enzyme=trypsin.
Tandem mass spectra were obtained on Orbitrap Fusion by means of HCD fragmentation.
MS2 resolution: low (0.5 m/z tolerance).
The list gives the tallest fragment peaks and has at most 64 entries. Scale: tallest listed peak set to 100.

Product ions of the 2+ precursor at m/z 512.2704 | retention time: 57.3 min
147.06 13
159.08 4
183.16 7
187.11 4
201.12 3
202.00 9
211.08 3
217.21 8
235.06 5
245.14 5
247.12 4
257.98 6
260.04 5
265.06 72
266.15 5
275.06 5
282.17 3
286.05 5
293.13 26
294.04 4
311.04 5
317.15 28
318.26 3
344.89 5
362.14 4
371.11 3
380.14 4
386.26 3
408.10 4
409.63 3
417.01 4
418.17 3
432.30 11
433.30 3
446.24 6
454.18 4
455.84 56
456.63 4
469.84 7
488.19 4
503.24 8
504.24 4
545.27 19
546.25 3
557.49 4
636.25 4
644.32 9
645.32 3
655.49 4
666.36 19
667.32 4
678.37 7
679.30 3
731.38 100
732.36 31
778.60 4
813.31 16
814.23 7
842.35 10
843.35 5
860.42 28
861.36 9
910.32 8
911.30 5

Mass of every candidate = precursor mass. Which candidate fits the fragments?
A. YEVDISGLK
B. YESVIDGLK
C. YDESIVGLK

YESVIDGLK (B).

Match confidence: 99%
Annotation: {"147.06": "y1", "265.06": "a2", "275.06": "b2-H2O", "293.13": "b2", "317.15": "y3", "362.14": "b3-H2O", "380.14": "b3", "432.30": "y4", "433.30": "y4 iso1", "545.27": "y5", "546.25": "y5 iso1", "644.32": "y6", "645.32": "y6 iso1", "731.38": "y7", "732.36": "y7 iso1", "842.35": "y8-H2O", "860.42": "y8", "861.36": "y8 iso1"}